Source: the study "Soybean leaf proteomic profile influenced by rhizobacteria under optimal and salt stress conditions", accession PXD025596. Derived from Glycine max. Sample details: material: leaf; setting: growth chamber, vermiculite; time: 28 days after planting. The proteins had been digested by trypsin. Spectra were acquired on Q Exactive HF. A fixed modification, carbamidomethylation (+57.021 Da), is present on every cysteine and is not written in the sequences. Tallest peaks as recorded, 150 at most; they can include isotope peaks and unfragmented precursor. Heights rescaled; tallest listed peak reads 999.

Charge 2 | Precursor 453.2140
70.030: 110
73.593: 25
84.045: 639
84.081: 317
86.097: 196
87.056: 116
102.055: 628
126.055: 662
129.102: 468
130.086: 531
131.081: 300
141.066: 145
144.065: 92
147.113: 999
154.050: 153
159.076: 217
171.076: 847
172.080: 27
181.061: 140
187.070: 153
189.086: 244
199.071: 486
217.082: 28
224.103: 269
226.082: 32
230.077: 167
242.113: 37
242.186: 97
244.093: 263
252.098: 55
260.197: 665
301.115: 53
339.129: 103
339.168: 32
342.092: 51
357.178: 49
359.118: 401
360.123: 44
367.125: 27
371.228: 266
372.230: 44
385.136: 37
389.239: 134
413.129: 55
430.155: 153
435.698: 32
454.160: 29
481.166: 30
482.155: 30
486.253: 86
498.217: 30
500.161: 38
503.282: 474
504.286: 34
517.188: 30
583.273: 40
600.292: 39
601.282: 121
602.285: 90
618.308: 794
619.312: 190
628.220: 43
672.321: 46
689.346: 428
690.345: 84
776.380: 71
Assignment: ESADNELK (almost certain)
Mass error: -0.4 ppm; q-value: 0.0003; Order taken from the database: none
Matched peaks: {"147.113": "y_1", "260.197": "y_2", "389.239": "y_3", "503.282": "y_4", "618.308": "y_5", "689.346": "y_6", "776.380": "y_7", "217.082": "b_2", "517.188": "b_5", "129.102": "y_1-18", "130.086": "y_1-17", "242.186": "y_2-18", "371.228": "y_3-18", "486.253": "y_4-17", "601.282": "y_5-17", "672.321": "y_6-17", "199.071": "b_2-18", "385.136": "b_4-18", "500.161": "b_5-17", "628.220": "b_6-18", "102.055": "a_1", "189.086": "a_2", "131.081": "internal-SA-28", "141.066": "internal-SA-18", "159.076": "internal-SA", "187.070": "internal-AD", "226.082": "internal-NE-18", "230.077": "internal-DN", "244.093": "internal-NE", "301.115": "internal-ADN", "339.168": "internal-NEL-18", "357.178": "internal-NEL", "359.118": "internal-DNE", "430.155": "internal-ADNE", "84.045": "E-18 immonium", "84.081": "K-17 immonium", "86.097": "L/I immonium", "87.056": "N immonium", "360.123": "internal-DNE+i", "372.230": "y_3-18+i", "504.286": "y_4+i", "602.285": "y_5-17+i", "619.312": "y_5+i", "690.345": "y_6+i"}